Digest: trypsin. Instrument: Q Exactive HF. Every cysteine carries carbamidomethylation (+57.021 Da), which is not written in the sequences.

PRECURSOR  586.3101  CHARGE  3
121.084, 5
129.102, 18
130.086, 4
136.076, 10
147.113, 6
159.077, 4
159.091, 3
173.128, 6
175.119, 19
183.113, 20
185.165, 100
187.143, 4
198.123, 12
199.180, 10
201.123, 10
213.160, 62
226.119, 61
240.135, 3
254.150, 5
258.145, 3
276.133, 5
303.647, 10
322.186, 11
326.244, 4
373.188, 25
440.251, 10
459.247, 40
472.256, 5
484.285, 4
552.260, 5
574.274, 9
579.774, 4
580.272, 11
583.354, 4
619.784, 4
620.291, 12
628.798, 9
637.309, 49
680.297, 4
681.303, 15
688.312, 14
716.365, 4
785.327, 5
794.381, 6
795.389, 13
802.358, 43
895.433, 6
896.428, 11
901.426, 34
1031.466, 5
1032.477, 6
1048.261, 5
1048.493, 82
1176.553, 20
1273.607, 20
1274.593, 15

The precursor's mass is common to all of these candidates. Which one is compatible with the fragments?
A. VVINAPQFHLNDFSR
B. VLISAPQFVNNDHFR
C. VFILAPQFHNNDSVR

Answer B: VLISAPQFVNNDHFR. b and y ions matched: 1 for A, 13 for B and 1 for C.

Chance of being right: 0.99
Fragment assignments:
159.077 → internal SA
173.128 → internal IS-CO
175.119 → y1
183.113 → internal IS-H2O
185.165 → a2
198.123 → internal PQ-CO
201.123 → internal IS
213.160 → b2
226.119 → internal PQ
276.133 → internal QF
322.186 → y2
326.244 → b3
373.188 → internal PQF
459.247 → y3
472.256 → internal PQFV
574.274 → y4
579.774 → y9-H2O++
580.272 → y9-NH3++
628.798 → y10-NH3++
637.309 → y10++
688.312 → y5
785.327 → y6-NH3
802.358 → y6
901.426 → y7
1031.466 → y8-NH3
1032.477 → y8-NH3 M+1
1048.493 → y8
1176.553 → y9
1273.607 → y10